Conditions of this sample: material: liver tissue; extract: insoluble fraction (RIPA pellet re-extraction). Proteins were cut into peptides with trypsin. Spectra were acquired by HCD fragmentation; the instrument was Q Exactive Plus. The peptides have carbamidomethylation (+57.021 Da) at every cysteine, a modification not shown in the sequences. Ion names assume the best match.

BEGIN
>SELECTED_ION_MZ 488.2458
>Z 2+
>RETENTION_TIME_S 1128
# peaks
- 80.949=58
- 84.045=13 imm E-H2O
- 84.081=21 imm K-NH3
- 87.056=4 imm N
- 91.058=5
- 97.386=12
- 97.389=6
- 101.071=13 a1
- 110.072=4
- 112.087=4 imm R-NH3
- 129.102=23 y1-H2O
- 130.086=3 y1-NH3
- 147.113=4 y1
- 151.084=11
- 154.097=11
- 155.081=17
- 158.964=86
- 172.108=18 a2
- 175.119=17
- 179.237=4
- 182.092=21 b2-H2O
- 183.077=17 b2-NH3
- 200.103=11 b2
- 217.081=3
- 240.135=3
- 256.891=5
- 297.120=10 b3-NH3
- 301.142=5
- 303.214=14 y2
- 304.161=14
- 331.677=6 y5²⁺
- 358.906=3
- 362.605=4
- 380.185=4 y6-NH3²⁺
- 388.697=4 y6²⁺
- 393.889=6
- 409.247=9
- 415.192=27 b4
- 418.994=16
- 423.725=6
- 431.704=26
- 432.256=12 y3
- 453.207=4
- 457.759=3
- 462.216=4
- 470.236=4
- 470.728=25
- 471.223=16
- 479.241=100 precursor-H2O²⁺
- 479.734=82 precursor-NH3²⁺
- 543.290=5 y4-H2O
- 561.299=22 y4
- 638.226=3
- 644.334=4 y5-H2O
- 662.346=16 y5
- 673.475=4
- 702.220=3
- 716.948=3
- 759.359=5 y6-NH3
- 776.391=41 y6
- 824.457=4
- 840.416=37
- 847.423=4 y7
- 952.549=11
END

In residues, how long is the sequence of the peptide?
The peptide is 8 residues long.

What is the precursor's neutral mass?
The m/z less the proton mass (1.00728), all multiplied by 2, is 974.477 Da.

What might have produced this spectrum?
* QANTEERK, probability 99%

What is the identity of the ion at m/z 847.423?
The peak at m/z 847.423 belongs to y7, i.e. the last 7 residues (ANTEERK), charge 1+.